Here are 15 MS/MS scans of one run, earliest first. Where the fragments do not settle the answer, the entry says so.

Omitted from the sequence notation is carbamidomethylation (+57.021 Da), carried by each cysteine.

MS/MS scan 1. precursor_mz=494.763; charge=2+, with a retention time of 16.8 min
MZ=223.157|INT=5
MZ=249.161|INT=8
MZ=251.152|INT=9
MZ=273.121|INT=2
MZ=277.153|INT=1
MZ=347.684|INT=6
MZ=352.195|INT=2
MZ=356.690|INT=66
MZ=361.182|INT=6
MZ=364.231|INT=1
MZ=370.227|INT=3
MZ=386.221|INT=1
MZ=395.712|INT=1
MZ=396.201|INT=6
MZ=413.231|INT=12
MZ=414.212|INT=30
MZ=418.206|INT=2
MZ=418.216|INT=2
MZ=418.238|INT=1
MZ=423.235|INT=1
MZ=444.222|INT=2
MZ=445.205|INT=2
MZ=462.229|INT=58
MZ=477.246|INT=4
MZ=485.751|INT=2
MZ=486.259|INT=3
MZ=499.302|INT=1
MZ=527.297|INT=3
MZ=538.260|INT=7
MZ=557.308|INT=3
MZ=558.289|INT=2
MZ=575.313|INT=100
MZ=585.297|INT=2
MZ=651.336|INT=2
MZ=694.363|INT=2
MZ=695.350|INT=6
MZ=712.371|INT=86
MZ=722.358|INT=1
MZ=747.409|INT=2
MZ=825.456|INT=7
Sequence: YIHLTAN[Deamidated]R
Conf.: 0.98
Alternatives: none close
Assignments:
mz,ion
361.182,y3 +AN[Deamidated]R
462.229,y4 +T
575.313,y5 +L
712.371,y6 +H
356.690,y6++
825.456,y7 +I
413.231,y7++
277.153,b2 +YI
414.212,b3 +H
527.297,b4 +L
273.121,y2-NH3
444.222,y4-H2O
445.205,y4-NH3
558.289,y5-NH3
694.363,y6-H2O
695.350,y6-NH3
347.684,y6-H2O++
396.201,b3-H2O
249.161,a2
386.221,a3
499.302,a4
352.195,internal HLT
364.231,internal IHL
423.235,internal HLTA

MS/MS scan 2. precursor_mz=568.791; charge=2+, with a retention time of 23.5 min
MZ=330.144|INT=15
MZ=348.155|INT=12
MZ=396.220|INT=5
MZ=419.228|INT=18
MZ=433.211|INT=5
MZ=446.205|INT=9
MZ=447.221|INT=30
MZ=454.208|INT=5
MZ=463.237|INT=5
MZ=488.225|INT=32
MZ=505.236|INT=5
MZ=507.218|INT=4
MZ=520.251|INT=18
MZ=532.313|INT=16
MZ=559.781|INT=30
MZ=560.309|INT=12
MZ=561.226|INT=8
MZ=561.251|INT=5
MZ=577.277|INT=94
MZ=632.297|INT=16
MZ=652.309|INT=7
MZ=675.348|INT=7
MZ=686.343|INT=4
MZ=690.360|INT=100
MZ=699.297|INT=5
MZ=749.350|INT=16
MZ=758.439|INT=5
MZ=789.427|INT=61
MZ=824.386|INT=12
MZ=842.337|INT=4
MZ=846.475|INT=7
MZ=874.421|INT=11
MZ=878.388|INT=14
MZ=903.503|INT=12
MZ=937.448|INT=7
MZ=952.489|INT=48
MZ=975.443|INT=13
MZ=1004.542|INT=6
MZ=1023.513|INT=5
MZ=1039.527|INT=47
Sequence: PSYVLGGQGMK
Conf.: 0.99
Alternatives: none close
Assignments:
mz,ion
463.237,y4
520.251,y5 +G
577.277,y6 +G
690.360,y7 +L
789.427,y8 +V
952.489,y9 +Y
1039.527,y10 +S
348.155,b3 +PSY
447.221,b4 +V
560.309,b5 +L
446.205,y4-NH3
330.144,b3-H2O
419.228,a4
532.313,a5
559.781,parent-H2O++

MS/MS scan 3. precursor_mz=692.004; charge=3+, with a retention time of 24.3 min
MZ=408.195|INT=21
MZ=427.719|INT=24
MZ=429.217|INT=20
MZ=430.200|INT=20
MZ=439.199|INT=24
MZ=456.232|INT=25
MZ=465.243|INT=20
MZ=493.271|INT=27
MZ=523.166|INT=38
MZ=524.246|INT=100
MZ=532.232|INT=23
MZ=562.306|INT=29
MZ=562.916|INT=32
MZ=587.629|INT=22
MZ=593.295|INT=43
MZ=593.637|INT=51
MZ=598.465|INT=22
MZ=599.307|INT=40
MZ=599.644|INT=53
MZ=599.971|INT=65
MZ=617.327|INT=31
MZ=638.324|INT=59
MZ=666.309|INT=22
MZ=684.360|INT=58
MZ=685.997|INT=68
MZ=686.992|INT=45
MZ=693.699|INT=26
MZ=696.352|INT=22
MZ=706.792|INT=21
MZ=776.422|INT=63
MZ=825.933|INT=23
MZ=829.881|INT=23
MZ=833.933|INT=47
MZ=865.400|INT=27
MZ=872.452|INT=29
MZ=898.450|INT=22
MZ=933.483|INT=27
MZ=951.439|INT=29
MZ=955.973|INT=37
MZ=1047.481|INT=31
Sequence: YDEN[Deamidated]GKPFHIQQAEQIR
Conf.: 0.65
Alternatives: other (0.35)
Assignments:
mz,ion
872.452,y7
493.271,y8++ +I
776.422,y13++
833.933,y14++ +N[Deamidated]
898.450,y15++ +E
955.973,y16++ +D
523.166,b4
829.881,b14++
599.307,y5-NH3
685.997,parent-H2O+++

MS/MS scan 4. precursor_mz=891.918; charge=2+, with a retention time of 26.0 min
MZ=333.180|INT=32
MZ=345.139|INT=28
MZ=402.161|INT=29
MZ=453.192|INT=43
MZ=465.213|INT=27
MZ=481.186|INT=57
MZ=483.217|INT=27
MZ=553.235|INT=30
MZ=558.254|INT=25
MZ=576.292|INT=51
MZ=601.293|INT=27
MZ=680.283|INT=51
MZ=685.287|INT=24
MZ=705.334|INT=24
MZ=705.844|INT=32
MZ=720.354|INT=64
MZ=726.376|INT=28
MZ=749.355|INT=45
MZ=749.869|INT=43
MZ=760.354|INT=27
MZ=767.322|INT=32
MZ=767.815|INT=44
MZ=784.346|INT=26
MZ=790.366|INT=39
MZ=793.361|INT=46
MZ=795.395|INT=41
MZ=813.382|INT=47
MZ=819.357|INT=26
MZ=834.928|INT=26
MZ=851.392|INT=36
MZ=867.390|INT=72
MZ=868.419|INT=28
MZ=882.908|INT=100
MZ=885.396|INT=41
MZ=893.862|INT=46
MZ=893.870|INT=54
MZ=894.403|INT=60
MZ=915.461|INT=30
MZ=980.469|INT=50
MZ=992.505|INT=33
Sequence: GVESQGMILM[Oxidation]TTNAEGK with an M+1 precursor
Conf.: 0.85
Alternatives: other (0.15)
Assignments:
mz,ion
333.180,y3 +EGK
720.354,y7
867.390,y8 +M[Oxidation]
980.469,y9 +L
813.382,y15++
558.254,b6
915.461,b9 +MIL
601.293,y6-H2O
483.217,b5-H2O
882.908,parent-NH3++
345.139,internal ESQ
402.161,internal ESQG

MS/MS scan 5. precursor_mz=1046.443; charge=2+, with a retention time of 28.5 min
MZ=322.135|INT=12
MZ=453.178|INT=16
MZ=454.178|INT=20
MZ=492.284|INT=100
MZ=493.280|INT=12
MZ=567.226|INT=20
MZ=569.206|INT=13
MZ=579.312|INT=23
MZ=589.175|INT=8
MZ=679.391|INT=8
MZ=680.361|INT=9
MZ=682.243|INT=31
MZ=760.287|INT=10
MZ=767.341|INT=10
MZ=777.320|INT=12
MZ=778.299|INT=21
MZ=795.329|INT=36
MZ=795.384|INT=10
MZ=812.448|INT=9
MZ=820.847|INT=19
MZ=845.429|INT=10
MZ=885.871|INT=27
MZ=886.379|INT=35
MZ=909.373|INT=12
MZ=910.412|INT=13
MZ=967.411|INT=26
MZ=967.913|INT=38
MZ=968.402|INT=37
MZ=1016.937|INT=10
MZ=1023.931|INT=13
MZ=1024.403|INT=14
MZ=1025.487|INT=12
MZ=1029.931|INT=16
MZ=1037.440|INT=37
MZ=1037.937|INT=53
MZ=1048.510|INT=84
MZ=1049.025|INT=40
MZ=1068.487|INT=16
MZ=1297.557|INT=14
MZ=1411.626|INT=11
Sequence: SAYMNDLNN[Deamidated]GTDDTSPTFK
Conf.: 0.99
Alternatives: none close
Assignments:
mz,ion
492.284,y4
579.312,y5 +S
680.361,y6 +T
795.384,y7 +D
910.412,y8 +D
1068.487,y10 +GT
1297.557,y12 +NN[Deamidated]
885.871,y16++
967.411,y17++ +Y
322.135,b3 +SAY
453.178,b4 +M
567.226,b5 +N
682.243,b6 +D
795.329,b7 +L
909.373,b8 +N
1024.403,b9 +N[Deamidated]
777.320,b7-H2O
778.299,b7-NH3
767.341,a7
1037.440,parent-H2O++
1037.937,parent-NH3++
886.379,y16++ isotope
967.913,y17++ isotope

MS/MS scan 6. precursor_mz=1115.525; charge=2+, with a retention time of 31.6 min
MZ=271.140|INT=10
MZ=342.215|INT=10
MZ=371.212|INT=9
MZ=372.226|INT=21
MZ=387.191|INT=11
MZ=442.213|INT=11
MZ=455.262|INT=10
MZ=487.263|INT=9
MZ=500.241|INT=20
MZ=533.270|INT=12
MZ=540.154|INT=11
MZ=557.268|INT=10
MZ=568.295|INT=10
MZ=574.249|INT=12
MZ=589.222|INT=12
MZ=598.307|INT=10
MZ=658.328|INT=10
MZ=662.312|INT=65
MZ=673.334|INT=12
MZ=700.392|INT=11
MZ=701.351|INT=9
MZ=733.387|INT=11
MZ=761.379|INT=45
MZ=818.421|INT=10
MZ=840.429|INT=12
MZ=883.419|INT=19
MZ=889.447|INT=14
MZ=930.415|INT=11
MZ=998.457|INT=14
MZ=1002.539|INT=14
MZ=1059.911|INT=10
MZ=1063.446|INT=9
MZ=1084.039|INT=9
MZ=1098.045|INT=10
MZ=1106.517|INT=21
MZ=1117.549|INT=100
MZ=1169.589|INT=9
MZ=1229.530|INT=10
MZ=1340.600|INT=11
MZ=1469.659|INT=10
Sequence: GNVVEYVGAIDNDPEGNNPQK with an M+1 precursor
Conf.: 0.95
Alternatives: none close
Assignments:
mz,ion
372.226,y3 +PQK
883.419,y8
998.457,y9 +D
1340.600,y12 +IDN
930.415,y17++
271.140,b3 +GNV
662.312,b6 +VEY
761.379,b7 +V
889.447,b9 +GA
1002.539,b10 +I
1117.549,b11 +D
733.387,a7
1106.517,parent-NH3++

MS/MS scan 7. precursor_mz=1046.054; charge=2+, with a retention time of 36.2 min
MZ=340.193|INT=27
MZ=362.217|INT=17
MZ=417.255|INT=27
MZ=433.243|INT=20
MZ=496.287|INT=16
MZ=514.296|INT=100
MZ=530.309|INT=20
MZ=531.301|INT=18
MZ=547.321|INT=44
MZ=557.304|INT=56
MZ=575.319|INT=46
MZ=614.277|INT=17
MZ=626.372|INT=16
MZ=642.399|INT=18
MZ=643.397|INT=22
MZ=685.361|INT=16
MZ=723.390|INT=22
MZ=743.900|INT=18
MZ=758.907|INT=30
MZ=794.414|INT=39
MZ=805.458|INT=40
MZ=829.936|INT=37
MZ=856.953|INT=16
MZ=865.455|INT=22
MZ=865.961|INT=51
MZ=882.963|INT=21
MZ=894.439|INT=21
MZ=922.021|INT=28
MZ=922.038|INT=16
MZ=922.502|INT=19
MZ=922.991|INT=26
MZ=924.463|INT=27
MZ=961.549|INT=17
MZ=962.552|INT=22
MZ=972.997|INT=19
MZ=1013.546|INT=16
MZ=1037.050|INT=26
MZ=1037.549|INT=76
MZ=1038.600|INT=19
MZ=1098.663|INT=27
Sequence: FTIAAAFGN[Deamidated]VHGVYKPGNVK
Conf.: 0.95
Alternatives: none close
Assignments:
mz,ion
514.296,y5
642.399,y6 +K
805.458,y7 +Y
961.549,y9 +GV
685.361,y13++
758.907,y14++ +F
794.414,y15++ +A
829.936,y16++ +A
865.455,y17++ +A
433.243,b4
575.319,b6 +AA
894.439,b9 +FGN[Deamidated]
972.997,b19++
856.953,y17-NH3++
557.304,b6-H2O
547.321,a6
1037.050,parent-H2O++
1037.549,parent-NH3++

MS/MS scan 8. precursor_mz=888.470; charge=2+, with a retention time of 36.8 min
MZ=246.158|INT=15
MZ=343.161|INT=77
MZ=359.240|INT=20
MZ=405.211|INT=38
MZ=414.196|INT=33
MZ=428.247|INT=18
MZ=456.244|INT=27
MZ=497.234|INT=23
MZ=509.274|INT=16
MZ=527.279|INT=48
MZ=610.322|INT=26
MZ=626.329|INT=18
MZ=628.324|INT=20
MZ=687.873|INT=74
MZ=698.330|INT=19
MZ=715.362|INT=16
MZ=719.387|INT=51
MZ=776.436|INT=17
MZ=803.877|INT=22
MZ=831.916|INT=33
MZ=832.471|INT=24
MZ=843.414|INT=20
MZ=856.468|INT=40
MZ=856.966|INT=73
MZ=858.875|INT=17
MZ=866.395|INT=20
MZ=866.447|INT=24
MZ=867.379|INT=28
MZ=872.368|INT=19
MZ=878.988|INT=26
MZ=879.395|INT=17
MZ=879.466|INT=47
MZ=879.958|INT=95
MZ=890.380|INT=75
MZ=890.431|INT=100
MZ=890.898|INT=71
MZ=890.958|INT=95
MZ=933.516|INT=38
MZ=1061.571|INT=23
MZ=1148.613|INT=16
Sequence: INN[Deamidated]LATSQTLAM[Oxidation]AALAR
Conf.: 0.60
Alternatives: IN[Deamidated]NLATSQTLAM[Oxidation]AALAR (0.40)
Assignments for the first candidate:
mz,ion
246.158,y2 +AR
359.240,y3 +L
719.387,y7
832.471,y8 +L
933.516,y9 +T
1061.571,y10 +Q
1148.613,y11 +S
831.916,y16++
343.161,b3 +INN[Deamidated]
456.244,b4 +L
527.279,b5 +A
628.324,b6 +T
715.362,b7 +S
843.414,b8 +Q
509.274,b5-H2O
610.322,b6-H2O
698.330,b7-NH3
428.247,a4
856.468,parent-CH4SO++
879.466,parent-H2O++
879.958,parent-NH3++
414.196,internal NN[Deamidated]LA
856.966,parent-CH4SO++ isotope

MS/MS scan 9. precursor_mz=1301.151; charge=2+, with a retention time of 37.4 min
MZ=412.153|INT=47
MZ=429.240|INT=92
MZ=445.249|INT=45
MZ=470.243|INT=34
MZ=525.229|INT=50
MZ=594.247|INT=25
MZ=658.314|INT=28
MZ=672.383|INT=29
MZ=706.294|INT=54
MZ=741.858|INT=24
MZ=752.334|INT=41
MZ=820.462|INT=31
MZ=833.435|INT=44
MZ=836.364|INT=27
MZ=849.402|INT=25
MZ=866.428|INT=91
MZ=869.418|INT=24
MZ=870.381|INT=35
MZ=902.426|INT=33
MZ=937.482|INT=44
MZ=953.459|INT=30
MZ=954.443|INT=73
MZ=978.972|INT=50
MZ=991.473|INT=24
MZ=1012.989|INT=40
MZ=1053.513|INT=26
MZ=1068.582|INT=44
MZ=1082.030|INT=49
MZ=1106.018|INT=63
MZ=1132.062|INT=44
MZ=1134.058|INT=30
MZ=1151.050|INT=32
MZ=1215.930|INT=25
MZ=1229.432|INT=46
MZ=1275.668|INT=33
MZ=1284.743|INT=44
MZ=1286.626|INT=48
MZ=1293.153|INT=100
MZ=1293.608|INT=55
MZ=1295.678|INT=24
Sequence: VVTYIAGEGDISTDLLSPGNQAHSR with an M+1 precursor
Conf.: 0.80
Alternatives: other (0.20)
Assignments:
mz,ion
470.243,y4
866.428,y8
953.459,y9 +S
741.858,y14++
1012.989,y20++
1151.050,y22++ +YI
833.435,b8
752.334,y7-NH3
849.402,y8-NH3
445.249,b4-H2O

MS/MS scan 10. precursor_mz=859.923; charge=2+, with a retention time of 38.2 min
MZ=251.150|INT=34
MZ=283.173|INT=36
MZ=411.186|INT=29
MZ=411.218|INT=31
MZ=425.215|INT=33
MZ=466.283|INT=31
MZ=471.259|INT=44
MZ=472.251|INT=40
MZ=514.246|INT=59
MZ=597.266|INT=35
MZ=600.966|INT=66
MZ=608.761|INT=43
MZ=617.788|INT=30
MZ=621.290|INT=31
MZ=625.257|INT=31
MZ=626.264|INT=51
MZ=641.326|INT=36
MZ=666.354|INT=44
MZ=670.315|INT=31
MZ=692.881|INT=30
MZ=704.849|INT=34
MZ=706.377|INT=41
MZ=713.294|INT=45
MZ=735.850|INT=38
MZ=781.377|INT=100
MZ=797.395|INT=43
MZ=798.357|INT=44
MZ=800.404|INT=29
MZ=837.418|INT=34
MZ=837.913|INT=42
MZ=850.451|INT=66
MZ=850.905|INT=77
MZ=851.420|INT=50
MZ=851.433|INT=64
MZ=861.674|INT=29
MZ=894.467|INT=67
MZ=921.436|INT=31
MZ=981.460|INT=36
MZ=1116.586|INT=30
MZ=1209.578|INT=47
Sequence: YFENASLLN[Deamidated]QISYR
Conf.: 0.85
Alternatives: other (0.15)
Assignments:
mz,ion
425.215,y3 +SYR
666.354,y5 +QI
781.377,y6 +N[Deamidated]
894.467,y7 +L
704.849,y12++
625.257,b5
921.436,b8-NH3
597.266,a5
850.905,parent-H2O++
851.420,parent-NH3++

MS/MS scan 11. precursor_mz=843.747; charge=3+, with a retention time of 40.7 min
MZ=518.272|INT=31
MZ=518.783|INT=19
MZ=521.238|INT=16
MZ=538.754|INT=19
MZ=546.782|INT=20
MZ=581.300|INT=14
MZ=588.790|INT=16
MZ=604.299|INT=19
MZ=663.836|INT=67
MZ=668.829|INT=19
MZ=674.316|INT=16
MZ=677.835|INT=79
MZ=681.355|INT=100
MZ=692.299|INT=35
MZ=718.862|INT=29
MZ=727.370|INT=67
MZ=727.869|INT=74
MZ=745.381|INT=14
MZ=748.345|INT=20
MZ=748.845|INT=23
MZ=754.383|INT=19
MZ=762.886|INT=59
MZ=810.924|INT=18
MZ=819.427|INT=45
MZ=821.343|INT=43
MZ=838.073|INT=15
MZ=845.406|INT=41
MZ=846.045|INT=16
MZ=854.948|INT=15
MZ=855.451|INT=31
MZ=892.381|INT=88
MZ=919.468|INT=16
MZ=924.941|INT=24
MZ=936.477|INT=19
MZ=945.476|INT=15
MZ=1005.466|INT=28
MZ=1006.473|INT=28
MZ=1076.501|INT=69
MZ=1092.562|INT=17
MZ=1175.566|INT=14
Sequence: LTHDLTPGTVGN[Deamidated]FVALAEGNMENK
Conf.: 0.98
Alternatives: none close
Assignments:
mz,ion
521.238,y4
692.299,y6 +GN
821.343,y7 +E
892.381,y8 +A
1005.466,y9 +L
1076.501,y10 +A
538.754,y10++
1175.566,y11 +V
924.941,y18++
681.355,b6
936.477,b9 +PGT
518.272,b10++ +V
1092.562,b11 +G
546.782,b11++
604.299,b12++ +N[Deamidated]
677.835,b13++ +F
727.370,b14++ +V
762.886,b15++ +A
819.427,b16++ +L
854.948,b17++ +A
919.468,b18++ +E
668.829,b13-H2O++
718.862,b14-NH3++
838.073,parent-NH3+++
727.869,b14++ isotope
1006.473,y9 isotope

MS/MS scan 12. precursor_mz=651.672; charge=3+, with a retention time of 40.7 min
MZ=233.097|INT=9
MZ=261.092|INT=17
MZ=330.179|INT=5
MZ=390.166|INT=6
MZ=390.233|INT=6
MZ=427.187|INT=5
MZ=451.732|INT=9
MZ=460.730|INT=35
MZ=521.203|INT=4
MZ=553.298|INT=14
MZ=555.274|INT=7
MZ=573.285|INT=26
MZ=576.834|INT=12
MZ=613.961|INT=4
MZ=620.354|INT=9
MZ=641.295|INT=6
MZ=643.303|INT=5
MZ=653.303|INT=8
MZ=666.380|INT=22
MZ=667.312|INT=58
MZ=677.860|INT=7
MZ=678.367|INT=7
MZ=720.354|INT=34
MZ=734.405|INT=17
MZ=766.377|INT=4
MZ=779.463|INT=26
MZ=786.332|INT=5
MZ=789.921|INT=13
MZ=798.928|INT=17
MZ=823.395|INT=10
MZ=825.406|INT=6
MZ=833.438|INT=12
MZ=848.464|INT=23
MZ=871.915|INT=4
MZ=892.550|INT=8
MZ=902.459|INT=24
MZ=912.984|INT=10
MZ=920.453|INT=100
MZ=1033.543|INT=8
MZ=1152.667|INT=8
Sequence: KEN[Deamidated]TVFISLPGVPYEMK
Conf.: 0.80
Alternatives: other (0.20)
Assignments:
mz,ion
667.312,y5
766.377,y6 +V
823.395,y7 +G
920.453,y8 +P
460.730,y8++
573.285,b5
720.354,b6 +F
833.438,b7 +I
1033.543,b9 +SL
390.166,y3-NH3
555.274,b5-H2O
902.459,b8-H2O
451.732,b8-H2O++
521.203,internal PYEM
643.303,internal PGVPYE

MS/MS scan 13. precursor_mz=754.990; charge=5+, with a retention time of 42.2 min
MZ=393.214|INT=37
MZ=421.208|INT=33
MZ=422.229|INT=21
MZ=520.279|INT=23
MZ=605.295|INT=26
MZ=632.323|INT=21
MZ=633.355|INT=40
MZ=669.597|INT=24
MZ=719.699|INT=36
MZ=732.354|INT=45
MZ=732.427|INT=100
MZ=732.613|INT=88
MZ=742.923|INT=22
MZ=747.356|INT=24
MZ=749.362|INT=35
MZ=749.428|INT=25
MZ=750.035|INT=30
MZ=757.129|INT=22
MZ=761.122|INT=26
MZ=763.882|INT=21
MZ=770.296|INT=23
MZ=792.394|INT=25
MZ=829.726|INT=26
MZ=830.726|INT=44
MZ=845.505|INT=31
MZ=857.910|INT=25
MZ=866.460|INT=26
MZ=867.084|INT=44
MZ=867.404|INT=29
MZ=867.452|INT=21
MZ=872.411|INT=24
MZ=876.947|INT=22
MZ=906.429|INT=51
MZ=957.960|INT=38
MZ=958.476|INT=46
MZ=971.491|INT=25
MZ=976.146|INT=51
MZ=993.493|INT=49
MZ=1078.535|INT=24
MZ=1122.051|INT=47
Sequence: IVVYSGILPITQN[Deamidated]ESGLATVMGHEVSHALANHGAQR
Conf.: 0.45
Alternatives: IVVYSGILPITQNESGLATVMGHEVSHALANHGAQR with an M+1 precursor (0.25); IVVYSGILPITQ[Deamidated]NESGLATVMGHEVSHALANHGAQR (0.15)
Assignments for the first candidate:
mz,ion
866.460,y8
763.882,y14++
792.394,y15++ +G
857.910,y16++ +M
605.295,y17+++ +V
957.960,y18++ +T
993.493,y19++ +A
1078.535,y21++ +GL
1122.051,y22++ +S
829.726,y24+++ +N[Deamidated]E
872.411,y25+++ +Q
976.146,y28+++ +PIT
732.427,b7
845.505,b8 +L
421.208,internal YSGI

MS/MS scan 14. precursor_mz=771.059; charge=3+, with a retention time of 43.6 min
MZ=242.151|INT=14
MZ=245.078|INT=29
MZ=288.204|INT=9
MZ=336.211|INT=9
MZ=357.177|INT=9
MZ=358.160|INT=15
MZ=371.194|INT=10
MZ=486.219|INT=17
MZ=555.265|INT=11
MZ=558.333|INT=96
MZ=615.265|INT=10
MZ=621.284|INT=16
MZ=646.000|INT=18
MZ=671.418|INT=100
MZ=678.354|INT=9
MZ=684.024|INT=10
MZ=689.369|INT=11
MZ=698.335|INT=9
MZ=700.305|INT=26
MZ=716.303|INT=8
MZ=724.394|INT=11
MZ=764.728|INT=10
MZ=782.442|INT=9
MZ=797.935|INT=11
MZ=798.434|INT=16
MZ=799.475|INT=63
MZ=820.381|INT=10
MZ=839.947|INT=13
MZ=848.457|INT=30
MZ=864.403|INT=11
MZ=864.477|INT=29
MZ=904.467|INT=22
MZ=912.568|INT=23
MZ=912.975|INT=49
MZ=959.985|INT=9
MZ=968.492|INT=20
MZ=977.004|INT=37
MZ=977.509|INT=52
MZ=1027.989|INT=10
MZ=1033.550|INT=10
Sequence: DELQETFN[Deamidated]KYELQLGNVLR with an M+1 precursor
Conf.: 0.90
Alternatives: none close
Assignments:
mz,ion
288.204,y2 +LR
558.333,y5 +GNV
671.418,y6 +L
336.211,y6++
799.475,y7 +Q
912.568,y8 +L
724.394,y12++
797.935,y13++ +F
848.457,y14++ +T
912.975,y15++ +E
977.004,y16++ +Q
1033.550,y17++ +L
689.369,y17+++
245.078,b2 +DE
358.160,b3 +L
486.219,b4 +Q
615.265,b5 +E
716.303,b6 +T
820.381,b13++
782.442,y7-NH3
839.947,y14-NH3++
904.467,y15-NH3++
968.492,y16-NH3++
764.728,parent-H2O+++
242.151,internal LQ
371.194,internal ELQ
798.434,y13++ isotope
977.509,y16++ isotope

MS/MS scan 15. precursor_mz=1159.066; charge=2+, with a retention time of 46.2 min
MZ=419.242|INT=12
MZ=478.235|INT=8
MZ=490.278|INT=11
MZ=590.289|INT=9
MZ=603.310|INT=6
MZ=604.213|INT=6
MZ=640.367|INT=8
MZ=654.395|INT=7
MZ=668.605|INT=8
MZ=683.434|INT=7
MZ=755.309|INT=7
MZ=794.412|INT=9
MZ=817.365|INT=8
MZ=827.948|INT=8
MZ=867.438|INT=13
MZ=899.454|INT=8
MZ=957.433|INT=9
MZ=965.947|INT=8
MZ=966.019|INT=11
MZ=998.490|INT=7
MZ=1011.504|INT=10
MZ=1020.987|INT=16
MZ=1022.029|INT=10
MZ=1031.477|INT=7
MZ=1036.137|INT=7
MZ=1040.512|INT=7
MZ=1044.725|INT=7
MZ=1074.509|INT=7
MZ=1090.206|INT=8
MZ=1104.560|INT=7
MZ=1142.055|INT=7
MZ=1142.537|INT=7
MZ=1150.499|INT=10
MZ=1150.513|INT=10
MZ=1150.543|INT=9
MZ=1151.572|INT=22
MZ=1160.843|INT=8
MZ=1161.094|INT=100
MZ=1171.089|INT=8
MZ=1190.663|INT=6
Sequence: YIISNN[Deamidated]ESALNVMETFAMIR
Conf.: 0.25
Alternatives: YIISN[Deamidated]NESALNVMETFAMIR (0.25); YIISNNESALN[Deamidated]VMETFAMIR (0.20); YIISNNESALNVMETFAMIR with an M+1 precursor (0.05); other (0.25)
Assignments for the first candidate:
mz,ion
419.242,y3 +MIR
490.278,y4 +A
867.438,y7 +ETF
1020.987,y18++
817.365,b7-H2O
1150.543,parent-NH3++

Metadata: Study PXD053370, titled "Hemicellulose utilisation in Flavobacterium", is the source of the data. The origin of the sample is Flavobacterium sp. F52. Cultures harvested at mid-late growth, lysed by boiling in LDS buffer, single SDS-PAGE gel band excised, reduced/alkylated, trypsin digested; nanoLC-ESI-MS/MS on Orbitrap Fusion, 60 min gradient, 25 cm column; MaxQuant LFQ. Sample details: material: whole cells; medium: minimal A medium with glucose. Proteins were subjected to digestion with trypsin. Acquisition was done on Orbitrap Fusion.